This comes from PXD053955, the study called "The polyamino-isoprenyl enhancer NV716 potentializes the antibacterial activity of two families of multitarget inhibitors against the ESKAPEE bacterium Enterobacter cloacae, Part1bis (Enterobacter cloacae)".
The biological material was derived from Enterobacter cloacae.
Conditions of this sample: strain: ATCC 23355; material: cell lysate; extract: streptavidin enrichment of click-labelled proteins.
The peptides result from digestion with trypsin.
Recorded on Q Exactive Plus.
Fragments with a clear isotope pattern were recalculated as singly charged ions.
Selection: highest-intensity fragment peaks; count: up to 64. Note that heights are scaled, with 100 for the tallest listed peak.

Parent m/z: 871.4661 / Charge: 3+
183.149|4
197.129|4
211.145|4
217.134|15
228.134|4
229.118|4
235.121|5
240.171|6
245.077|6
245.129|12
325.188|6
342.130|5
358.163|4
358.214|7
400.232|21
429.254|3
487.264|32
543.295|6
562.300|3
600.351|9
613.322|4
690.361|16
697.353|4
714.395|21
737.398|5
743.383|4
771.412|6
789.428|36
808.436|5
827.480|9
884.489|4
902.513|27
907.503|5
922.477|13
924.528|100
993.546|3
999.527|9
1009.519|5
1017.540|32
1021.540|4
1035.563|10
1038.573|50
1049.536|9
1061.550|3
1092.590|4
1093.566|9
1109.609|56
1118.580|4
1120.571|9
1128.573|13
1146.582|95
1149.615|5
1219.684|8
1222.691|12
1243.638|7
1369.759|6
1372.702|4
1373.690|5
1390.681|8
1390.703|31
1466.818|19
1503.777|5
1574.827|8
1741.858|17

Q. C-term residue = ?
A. R, arginine.

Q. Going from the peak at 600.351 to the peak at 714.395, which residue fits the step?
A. The gap amounts to 114.044; the matching residue is asparagine (N) at residue mass 114.043.

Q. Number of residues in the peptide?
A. 23 amino acid residues.

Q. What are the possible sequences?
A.
* HPVVEQVLDEPFIANPLNLSPQR (confidence 99%)

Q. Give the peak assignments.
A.
ion	m/z
y3 +PQR	400.232
y4 +S	487.264
y5 +L	600.351
y6 +N	714.395
y7 +L	827.480
y8 +P	924.528
y9 +N	1038.573
y10 +A	1109.609
y11 +I	1222.691
y12 +F	1369.759
y13 +P	1466.818
b2 +HP	235.121
b4++ +VV	217.134
b5 +E	562.300
b6 +Q	690.361
b7 +V	789.428
b8 +L	902.513
b9 +D	1017.540
b10 +E	1146.582
b11 +P	1243.638
b12 +F	1390.703
b13 +I	1503.777
b14 +A	1574.827
y8-NH3	907.503
y9-NH3	1021.540
y10-NH3	1092.590
b7-H2O	771.412
b9-H2O	999.527
b10-H2O	1128.573
b11-H2O++	613.322
b12-H2O	1372.702
b12-NH3	1373.690
internal-PL-CO	183.149
internal-PV	197.129
internal-PL	211.145
internal-QV	228.134
internal-VE	229.118
internal-DE	245.077
internal-PF	245.129
internal-NPL	325.188
internal-DEP	342.130
internal-LDE	358.163
internal-PFI	358.214
internal-PFIA	429.254
internal-PFIAN	543.295